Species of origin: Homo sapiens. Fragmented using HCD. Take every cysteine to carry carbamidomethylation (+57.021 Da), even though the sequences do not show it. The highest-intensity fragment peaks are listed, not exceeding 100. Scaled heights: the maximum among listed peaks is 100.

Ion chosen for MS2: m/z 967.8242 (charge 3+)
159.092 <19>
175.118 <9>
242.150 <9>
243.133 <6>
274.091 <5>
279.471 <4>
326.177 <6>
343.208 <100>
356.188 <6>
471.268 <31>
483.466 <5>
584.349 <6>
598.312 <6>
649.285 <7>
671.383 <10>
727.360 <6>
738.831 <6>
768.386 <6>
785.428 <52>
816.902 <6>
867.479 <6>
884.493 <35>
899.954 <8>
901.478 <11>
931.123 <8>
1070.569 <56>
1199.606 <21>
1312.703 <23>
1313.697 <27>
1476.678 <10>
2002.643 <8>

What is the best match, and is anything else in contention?
LQNLEETIEYNEILEWVNSLQPAR 0.99

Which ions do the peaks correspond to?
imm. W at 159.092, y1 at 175.118, b2 at 242.150, int LE at 243.133, y3-17 at 326.177, y3 at 343.208, b3 at 356.188, y4 at 471.268, y5 at 584.349, b5 at 598.312, y6 at 671.383, b6 at 727.360, y7-17 at 768.386, y7 at 785.428, y8-17 at 867.479, y8 at 884.493, y9 at 1070.569, y10 at 1199.606, y11 at 1312.703, y11 M+1 at 1313.697, b12 at 1476.678

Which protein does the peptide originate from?
E3 ubiquitin-protein ligase NRDP1 (RNF41, Q9H4P4), residues 187 to 210.

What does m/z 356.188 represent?
The ion observed at m/z 356.188 is b3. It represents the first 3 residues (LQN), charge 1+.

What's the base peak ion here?
The peak at m/z 343.208 is y3: the last 3 residues (PAR), charge 1+.

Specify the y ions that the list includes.
y1, y3, y4, y5, y6, y7, y8, y9, y10 and y11.